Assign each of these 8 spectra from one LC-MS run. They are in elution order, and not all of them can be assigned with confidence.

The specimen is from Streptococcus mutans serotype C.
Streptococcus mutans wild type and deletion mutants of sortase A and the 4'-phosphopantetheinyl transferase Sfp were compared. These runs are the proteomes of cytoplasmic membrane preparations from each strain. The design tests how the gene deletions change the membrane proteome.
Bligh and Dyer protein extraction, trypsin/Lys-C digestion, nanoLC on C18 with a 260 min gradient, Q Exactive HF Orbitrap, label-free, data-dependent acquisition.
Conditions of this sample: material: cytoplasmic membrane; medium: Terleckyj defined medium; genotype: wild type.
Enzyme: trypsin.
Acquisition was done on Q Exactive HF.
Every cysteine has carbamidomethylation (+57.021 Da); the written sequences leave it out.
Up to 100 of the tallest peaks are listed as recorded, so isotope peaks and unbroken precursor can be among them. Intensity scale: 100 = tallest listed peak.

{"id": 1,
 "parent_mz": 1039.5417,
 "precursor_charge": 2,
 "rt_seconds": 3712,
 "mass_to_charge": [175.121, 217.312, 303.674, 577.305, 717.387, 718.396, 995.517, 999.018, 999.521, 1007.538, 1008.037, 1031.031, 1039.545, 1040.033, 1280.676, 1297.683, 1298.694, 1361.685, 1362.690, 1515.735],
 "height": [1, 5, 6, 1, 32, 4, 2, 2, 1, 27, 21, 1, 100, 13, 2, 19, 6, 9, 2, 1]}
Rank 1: RLTQM(ox)GIYPAVDPLASSSR [possible]
Peak identities: 175.121 is y1, 717.387 is y7, 718.396 is y7+i, 1007.538 is precursor-CH4SO^2, 1008.037 is precursor-CH4SO^2+i, 1031.031 is precursor-NH3^2, 1039.545 is precursor^2, 1297.683 is b12-CH4SO, 1298.694 is b12-CH4SO+i, 1361.685 is b12, 1362.690 is b12+i

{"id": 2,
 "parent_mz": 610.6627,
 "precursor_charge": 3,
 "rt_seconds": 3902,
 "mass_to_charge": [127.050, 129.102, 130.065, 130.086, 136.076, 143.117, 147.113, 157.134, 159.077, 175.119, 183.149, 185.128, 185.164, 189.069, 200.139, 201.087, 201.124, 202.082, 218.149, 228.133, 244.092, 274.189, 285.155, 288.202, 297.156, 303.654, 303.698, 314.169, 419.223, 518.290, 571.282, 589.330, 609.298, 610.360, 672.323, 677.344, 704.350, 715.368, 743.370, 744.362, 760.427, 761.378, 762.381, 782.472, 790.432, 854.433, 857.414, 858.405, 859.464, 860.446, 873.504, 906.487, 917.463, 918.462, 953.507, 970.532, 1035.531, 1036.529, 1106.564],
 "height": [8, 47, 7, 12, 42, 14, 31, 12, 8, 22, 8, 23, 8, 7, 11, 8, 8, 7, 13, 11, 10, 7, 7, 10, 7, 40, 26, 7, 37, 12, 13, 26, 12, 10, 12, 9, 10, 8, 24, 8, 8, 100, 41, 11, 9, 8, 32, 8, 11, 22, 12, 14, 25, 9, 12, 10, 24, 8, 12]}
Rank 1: VDKIVLNMGVGDAVSNAK [confident]
Molecular formula: C78H136N22O26S
Peak identities: 129.102 is y1-H2O, 130.086 is y1-NH3, 147.113 is y1, 189.069 is int. MG, 200.139 is y2-H2O, 201.124 is y2-NH3, 202.082 is int. SN, 218.149 is y2, 228.133 is int. LN, 244.092 is int. GDA, 419.223 is y4, 518.290 is y5, 589.330 is y6, 704.350 is y7, 743.370 is y8-H2O, 744.362 is y8-NH3, 761.378 is y8, 762.381 is y8+i, 782.472 is b7, 860.446 is y9, 917.463 is y10, 918.462 is y10+i, 953.507 is b9-NH3, 970.532 is b9

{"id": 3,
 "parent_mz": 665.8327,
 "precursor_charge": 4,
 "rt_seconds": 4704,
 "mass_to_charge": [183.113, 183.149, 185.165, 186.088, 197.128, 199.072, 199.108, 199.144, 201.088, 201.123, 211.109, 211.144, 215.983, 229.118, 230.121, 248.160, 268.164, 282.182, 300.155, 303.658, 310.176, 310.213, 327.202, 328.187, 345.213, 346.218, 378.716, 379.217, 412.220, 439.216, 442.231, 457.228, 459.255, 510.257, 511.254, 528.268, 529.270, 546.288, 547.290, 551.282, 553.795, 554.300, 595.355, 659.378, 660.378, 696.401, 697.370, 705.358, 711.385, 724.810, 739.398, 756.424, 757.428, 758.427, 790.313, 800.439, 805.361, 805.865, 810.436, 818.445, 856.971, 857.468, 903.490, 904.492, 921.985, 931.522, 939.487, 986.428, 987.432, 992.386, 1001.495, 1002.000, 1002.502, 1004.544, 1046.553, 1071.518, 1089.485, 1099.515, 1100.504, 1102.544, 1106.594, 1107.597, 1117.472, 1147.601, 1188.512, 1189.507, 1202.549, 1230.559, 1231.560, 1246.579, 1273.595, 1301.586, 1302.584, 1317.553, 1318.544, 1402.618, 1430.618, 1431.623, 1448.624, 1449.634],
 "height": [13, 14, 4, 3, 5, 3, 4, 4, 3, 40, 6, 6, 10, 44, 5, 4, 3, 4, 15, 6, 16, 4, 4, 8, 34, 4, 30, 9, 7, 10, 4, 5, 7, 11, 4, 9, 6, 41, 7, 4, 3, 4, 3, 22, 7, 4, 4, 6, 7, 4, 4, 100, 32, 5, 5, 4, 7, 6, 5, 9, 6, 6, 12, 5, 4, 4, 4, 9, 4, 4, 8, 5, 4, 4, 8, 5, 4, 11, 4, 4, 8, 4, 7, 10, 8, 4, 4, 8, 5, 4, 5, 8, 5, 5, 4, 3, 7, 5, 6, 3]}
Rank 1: EVVEAMCENTERPVIFPISNPTK [confident]
Molecular formula: C115H186N30O38S2
Peak identities: 183.149 is int. PI-CO, 197.128 is int. PV, 199.108 is int. PT, 199.144 is int. VV, 201.088 is int. EA, 201.123 is a2, 211.109 is b2-H2O, 211.144 is int. PI, 229.118 is b2, 230.121 is b2+i, 248.160 is y2, 300.155 is int. VEA, 310.176 is b3-H2O, 310.213 is int. PVI, 327.202 is y3-H2O, 328.187 is b3, 345.213 is y3, 346.218 is y3+i, 378.716 is y7^2, 379.217 is y7^2+i, 412.220 is int. PISN, 439.216 is b4-H2O, 442.231 is y4-NH3, 457.228 is b4, 459.255 is y4, 510.257 is b5-H2O, 528.268 is b5, 529.270 is b5+i, 546.288 is y5, 547.290 is y5+i, 659.378 is y6, 660.378 is y6+i, 724.810 is b12^2, 739.398 is y7-NH3, 756.424 is y7, 757.428 is y7+i, 758.427 is y7+2i, 856.971 is y15^2, 857.468 is y15^2+i, 903.490 is y8, 904.492 is y8+i, 1001.495 is y17^2, 1002.000 is y17^2+i, 1002.502 is y17^2+2i, 1102.544 is y19^2, 1430.618 is b12-H2O, 1431.623 is b12-H2O+i, 1448.624 is b12, 1449.634 is b12+i

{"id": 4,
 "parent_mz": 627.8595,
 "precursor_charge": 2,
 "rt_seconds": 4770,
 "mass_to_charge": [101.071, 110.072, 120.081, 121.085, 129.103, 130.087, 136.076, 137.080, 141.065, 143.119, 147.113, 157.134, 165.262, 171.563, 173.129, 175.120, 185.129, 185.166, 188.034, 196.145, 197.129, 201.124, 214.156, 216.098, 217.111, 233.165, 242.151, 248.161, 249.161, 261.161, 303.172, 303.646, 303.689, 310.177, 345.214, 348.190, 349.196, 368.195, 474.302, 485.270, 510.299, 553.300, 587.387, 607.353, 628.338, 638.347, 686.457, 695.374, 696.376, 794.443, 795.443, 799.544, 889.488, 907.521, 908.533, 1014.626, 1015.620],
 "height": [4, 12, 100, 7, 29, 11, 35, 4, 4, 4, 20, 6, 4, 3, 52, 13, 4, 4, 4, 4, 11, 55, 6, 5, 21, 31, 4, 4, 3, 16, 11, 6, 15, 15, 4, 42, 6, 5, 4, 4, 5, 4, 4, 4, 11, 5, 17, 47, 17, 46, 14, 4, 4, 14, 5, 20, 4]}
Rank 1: SLFIVGGASIYK [confident]
Molecular formula: C60H95N13O16
Peak identities: 120.081 is immonium F, 121.085 is immonium F+i, 129.103 is y1-H2O, 130.087 is y1-NH3, 136.076 is immonium Y, 137.080 is immonium Y+i, 147.113 is y1, 173.129 is a2, 201.124 is b2, 216.098 is int. GAS, 233.165 is int. LF-CO, 261.161 is int. LF, 310.177 is y2, 348.190 is b3, 349.196 is b3+i, 510.299 is y4, 638.347 is y6, 695.374 is y7, 696.376 is y7+i, 794.443 is y8, 795.443 is y8+i, 907.521 is y9
Another precursor seems to contribute: QLTNLVLVVTR (2+, m/z 628.39): 175.120 is y1, 242.151 is b2, 474.302 is y4, 587.387 is y5, 686.457 is y6, 799.544 is y7, 1014.626 is y9

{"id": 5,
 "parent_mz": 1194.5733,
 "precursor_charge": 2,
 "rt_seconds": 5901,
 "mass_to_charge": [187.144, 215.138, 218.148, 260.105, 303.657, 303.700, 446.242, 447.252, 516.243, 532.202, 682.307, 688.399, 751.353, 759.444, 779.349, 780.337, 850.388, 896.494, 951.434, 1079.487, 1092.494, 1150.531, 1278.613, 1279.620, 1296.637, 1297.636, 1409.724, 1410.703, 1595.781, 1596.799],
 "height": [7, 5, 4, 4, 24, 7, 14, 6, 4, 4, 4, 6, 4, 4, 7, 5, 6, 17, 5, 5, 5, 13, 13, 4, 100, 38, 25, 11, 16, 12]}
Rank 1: MQGFDTLWLPGMDHAGIATQAK [probable]
Molecular formula: C106H162N28O31S2
Peak identities: 187.144 is int. TL-CO, 215.138 is int. TL, 218.148 is y2, 260.105 is b2, 447.252 is y4, 516.243 is int. DTLW, 688.399 is y7, 759.444 is y8, 896.494 is y9, 1278.613 is y13-H2O, 1279.620 is y13-H2O+i, 1296.637 is y13, 1297.636 is y13+i, 1409.724 is y14, 1595.781 is y15

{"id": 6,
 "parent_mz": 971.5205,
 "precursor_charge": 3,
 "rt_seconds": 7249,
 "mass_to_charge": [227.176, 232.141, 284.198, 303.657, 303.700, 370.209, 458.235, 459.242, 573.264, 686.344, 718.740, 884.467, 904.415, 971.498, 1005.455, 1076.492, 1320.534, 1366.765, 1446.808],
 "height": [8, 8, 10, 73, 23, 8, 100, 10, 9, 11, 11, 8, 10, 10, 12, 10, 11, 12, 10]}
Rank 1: VAIAGAVAM(ox)RPSIIILDEATSMLDPEGR [probable]
Molecular formula: C125H214N34O41S2
Peak identities: 227.176 is int. II, 232.141 is y2, 284.198 is b3, 458.235 is y4, 459.242 is y4+i, 573.264 is y5, 686.344 is y6, 904.415 is y8, 1005.455 is y9, 1076.492 is y10, 1366.765 is b14

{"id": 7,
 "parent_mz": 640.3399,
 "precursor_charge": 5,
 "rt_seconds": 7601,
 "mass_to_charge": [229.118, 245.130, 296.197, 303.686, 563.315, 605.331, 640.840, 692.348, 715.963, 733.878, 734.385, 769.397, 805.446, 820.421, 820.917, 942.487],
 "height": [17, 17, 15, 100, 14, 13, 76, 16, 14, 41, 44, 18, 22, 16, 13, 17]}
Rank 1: DLSGVTSTQISLPFITAGEAGPLHLETSLSR [probable]
Molecular formula: C140H229N37O48
Peak identities: 229.118 is b2, 245.130 is int. PF, 563.315 is y5, 605.331 is y11^2, 692.348 is y6, 733.878 is y14^2, 734.385 is y14^2+i, 769.397 is y15^2, 805.446 is y7, 942.487 is y8

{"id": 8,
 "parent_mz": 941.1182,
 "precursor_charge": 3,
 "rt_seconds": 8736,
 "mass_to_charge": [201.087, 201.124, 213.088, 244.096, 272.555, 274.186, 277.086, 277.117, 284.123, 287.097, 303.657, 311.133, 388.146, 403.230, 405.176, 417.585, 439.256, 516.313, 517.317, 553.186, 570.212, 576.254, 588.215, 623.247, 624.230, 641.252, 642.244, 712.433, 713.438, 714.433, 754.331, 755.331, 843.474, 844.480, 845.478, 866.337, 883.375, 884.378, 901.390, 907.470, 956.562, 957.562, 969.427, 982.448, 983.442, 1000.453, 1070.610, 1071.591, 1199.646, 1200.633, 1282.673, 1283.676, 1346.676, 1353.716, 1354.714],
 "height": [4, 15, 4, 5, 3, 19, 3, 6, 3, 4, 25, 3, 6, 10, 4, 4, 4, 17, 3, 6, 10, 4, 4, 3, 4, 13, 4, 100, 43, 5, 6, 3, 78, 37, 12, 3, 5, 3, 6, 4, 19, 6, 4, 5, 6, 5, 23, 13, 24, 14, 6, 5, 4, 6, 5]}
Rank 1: EATGNDALEVFEQAM(ox)ENIMPVLEVR [confident]
Molecular formula: C120H193N31O43S2
Peak identities: 201.087 is b2, 274.186 is y2, 277.086 is int. M(ox)E, 277.117 is int. FE, 284.123 is b3-H2O, 287.097 is int. GND, 388.146 is int. TGND, 403.230 is y3, 405.176 is int. FEQ, 439.256 is int. PVLE, 516.313 is y4, 517.317 is y4+i, 570.212 is b6-H2O, 641.252 is b7-H2O, 642.244 is b7-NH3, 712.433 is y6, 713.438 is y6+i, 754.331 is b8-H2O, 755.331 is b8-H2O+i, 843.474 is y7, 844.480 is y7+i, 845.478 is y7+2i, 883.375 is b9-H2O, 884.378 is b9-H2O+i, 901.390 is b9, 956.562 is y8, 957.562 is y8+i, 982.448 is b10-H2O, 983.442 is b10-NH3, 1000.453 is b10, 1070.610 is y9, 1199.646 is y10, 1282.673 is y11-CH4SO, 1283.676 is y11-CH4SO+i, 1346.676 is y11, 1353.716 is y12-CH4SO, 1354.714 is y12-CH4SO+i